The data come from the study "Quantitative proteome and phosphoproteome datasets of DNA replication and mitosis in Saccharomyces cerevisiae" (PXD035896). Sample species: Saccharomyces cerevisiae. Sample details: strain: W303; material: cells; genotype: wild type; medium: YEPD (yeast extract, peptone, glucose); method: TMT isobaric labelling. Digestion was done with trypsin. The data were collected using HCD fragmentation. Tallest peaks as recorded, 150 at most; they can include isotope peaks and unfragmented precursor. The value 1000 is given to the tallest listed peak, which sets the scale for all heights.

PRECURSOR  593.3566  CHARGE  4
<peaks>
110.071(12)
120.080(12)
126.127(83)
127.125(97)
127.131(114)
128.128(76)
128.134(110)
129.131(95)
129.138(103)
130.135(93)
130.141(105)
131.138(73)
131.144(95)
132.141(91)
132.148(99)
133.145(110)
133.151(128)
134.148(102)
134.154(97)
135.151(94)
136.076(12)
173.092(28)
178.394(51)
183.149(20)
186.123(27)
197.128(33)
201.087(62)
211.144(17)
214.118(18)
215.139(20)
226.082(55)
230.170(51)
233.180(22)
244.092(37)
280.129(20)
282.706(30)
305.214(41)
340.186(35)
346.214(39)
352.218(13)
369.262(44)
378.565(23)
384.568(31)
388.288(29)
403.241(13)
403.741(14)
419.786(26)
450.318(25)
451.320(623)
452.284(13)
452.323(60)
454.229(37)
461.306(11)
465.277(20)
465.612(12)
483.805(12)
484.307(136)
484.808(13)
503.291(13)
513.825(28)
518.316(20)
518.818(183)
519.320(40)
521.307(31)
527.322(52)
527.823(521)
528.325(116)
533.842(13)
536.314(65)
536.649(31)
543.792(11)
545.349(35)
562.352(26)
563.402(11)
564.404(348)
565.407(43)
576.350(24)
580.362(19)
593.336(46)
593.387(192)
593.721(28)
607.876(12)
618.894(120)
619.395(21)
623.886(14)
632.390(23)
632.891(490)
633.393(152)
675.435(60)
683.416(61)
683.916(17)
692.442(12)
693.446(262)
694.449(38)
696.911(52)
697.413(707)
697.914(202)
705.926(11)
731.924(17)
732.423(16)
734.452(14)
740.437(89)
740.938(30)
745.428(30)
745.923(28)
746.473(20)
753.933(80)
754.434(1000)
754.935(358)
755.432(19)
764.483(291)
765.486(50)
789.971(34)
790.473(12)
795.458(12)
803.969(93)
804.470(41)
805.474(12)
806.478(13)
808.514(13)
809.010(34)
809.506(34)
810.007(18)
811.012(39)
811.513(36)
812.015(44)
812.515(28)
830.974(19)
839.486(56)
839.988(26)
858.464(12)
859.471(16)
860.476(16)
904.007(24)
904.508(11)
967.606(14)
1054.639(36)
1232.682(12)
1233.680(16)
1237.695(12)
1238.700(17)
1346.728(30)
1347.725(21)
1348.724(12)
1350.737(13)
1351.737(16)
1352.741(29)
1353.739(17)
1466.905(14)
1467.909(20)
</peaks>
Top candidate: (tmtpro)-K(tmtpro)TESPLENVAELK(tmtpro) (99%)
PTMs: a TMTpro tag on the N-terminus, a TMTpro tag on K1 and a TMTpro tag on K13; Monoisotopic mass: 2369.3988 Da; Matched intensity: 79%; Protein match: RNA polymerase II degradation factor 1 (DEF1, P35732); Protein positions: 257-269; Observed mass: 2369.397 Da
Peak annotations: [(754.434, "b(8)^2"), (697.413, "b(7)^2"), (451.320, "y(1)"), (527.823, "b(4)^2"), (632.891, "b(6)^2"), (754.935, "b(8)^2 isotope"), (564.404, "y(2)"), (764.483, "y(4)"), (693.446, "y(3)"), (697.914, "b(7)^2 isotope"), (518.818, "b(4)-18^2"), (633.393, "b(6)^2 isotope"), (484.307, "b(3)^2"), (133.151, "tag reporter"), (528.325, "b(4)^2 isotope"), (127.131, "tag reporter"), (128.134, "tag reporter"), (133.145, "tag reporter"), (130.141, "tag reporter"), (129.138, "tag reporter"), (134.148, "tag reporter"), (132.148, "tag reporter"), (127.125, "tag reporter"), (134.154, "tag reporter"), (129.131, "tag reporter"), (131.144, "tag reporter"), (135.151, "tag reporter"), (130.135, "tag reporter"), (803.969, "b(9)^2"), (132.141, "tag reporter"), (126.127, "tag reporter"), (128.128, "tag reporter"), (131.138, "tag reporter"), (201.087, "int(AE)"), (452.323, "y(1) isotope"), (675.435, "y(3)-18"), (839.486, "b(10)^2"), (226.082, "int(EN-18)"), (765.486, "y(4) isotope"), (369.262, "b(1)^2"), (565.407, "y(2) isotope"), (804.470, "b(9)^2 isotope"), (305.214, "intact tag"), (519.320, "b(4)-18^2 isotope"), (694.449, "y(3) isotope"), (454.229, "int(PLEN)"), (244.092, "int(EN)"), (1054.639, "b(4)"), (340.186, "int(PLE)"), (745.428, "b(8)-18^2"), (282.706, "y(2)^2"), (173.092, "int(AE-28)"), (745.923, "b(8)-18^2 isotope"), (186.123, "int(NV-28)"), (419.786, "b(2)^2"), (839.988, "b(10)^2 isotope"), (904.007, "b(11)^2"), (576.350, "b(5)^2"), (183.149, "int(PL-28)"), (746.473, "y(4)-18"), (830.974, "b(10)-17^2"), (755.432, "b(8)^2 2nd isotope"), (214.118, "int(NV)"), (211.144, "int(PL)"), (967.606, "b(3)"), (623.886, "b(6)-18^2"), (484.808, "b(3)^2 isotope"), (795.458, "b(9)-17^2"), (904.508, "b(11)^2 isotope")]